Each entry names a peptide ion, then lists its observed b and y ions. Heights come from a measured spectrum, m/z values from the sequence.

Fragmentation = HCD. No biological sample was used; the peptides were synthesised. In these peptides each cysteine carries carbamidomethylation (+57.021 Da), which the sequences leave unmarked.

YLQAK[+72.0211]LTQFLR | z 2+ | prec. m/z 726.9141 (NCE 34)
175.119 / 100.0 y1
277.155 / 8.1 b2
288.203 / 31.3 y2
405.213 / 22.1 b3
435.271 / 6.4 y3
476.250 / 15.5 b4
563.330 / 5.5 y4
664.378 / 20.7 y5
777.462 / 22.2 y6
977.578 / 16.7 y7
1048.615 / 14.3 y8
1176.674 / 11.0 y9

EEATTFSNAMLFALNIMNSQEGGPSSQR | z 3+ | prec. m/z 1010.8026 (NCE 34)
175.119 / 60.8 y1
239.124 / 7.2 y4++
259.092 / 71.5 b2
303.178 / 16.7 y2
390.210 / 25.7 y3
473.223 / 12.4 y9++
574.294 / 42.4 y5
631.316 / 41.4 y6
688.337 / 84.2 y7
809.386 / 7.9 y15++
817.380 / 77.1 y8
880.368 / 10.3 b8
945.438 / 27.4 y9
951.405 / 20.3 b9
1032.470 / 56.0 y10
1082.446 / 19.0 b10
1146.513 / 91.0 y11
1195.530 / 18.4 b11
1277.554 / 100.0 y12
1390.638 / 19.1 y13
1504.681 / 34.6 y14
1688.802 / 11.9 y16

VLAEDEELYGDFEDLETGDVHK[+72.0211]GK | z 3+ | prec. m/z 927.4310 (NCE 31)
147.113 / 23.6 y1
204.134 / 28.3 y2
213.160 / 100.0 b2
284.197 / 22.1 b3
320.692 / 3.3 y5++
404.250 / 35.1 y3
457.241 / 23.2 y8++
541.309 / 28.9 y4
635.817 / 30.3 y11++
640.378 / 26.0 y5
657.309 / 4.4 b6
755.405 / 3.1 y6
773.873 / 1.9 y13++
786.352 / 9.7 b7
812.426 / 32.2 y7
831.386 / 3.7 y14++
859.897 / 17.7 y15++
899.436 / 4.1 b8
913.474 / 24.6 y8
941.429 / 13.5 y16++
997.971 / 14.8 y17++
1042.516 / 37.0 y9
1119.520 / 0.7 b10
1155.600 / 8.0 y10
1184.527 / 10.0 y20++
1234.547 / 0.7 b11
1249.048 / 2.4 y21++
1284.567 / 9.5 y22++
1341.109 / 3.1 y23++
1399.670 / 7.7 y12
1546.738 / 7.4 y13
1661.765 / 3.1 y14
1718.787 / 12.8 y15
1881.850 / 0.6 y16
1994.934 / 2.1 y17

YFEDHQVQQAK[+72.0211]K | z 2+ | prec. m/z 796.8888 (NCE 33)
147.113 / 89.1 y1
311.139 / 34.2 b2
347.229 / 100.0 y2
418.266 / 45.5 y3
519.788 / 31.5 y8++
546.325 / 21.1 y4
555.209 / 9.7 b4
577.302 / 13.2 y9++
588.259 / 14.3 b9++
641.823 / 25.7 y10++
674.383 / 40.2 y5
692.267 / 29.5 b5
715.357 / 43.8 y11++
723.836 / 39.9 b11++
773.452 / 58.8 y6
820.326 / 75.5 b6
901.510 / 43.7 y7
919.394 / 60.1 b7
1038.569 / 40.5 y8
1047.453 / 43.7 b8
1153.596 / 24.6 y9
1175.512 / 32.2 b9
1246.549 / 72.1 b10
1282.639 / 35.2 y10
1446.665 / 18.1 b11

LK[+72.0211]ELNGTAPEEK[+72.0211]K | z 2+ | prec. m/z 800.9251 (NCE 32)
147.113 / 9.5 y1
314.207 / 100.0 b2
347.229 / 22.5 y2
364.203 / 2.5 b6++
443.250 / 61.8 b3
476.271 / 6.8 y3
556.334 / 7.2 b4
670.377 / 4.4 b5
702.367 / 79.2 y5
727.398 / 0.8 b6
744.383 / 7.2 y12++
773.404 / 40.0 y6
874.452 / 12.9 y7
899.483 / 2.3 b8
931.473 / 25.8 y8
996.536 / 1.0 b9
1045.516 / 34.9 y9
1158.600 / 27.9 y10
1287.643 / 40.7 y11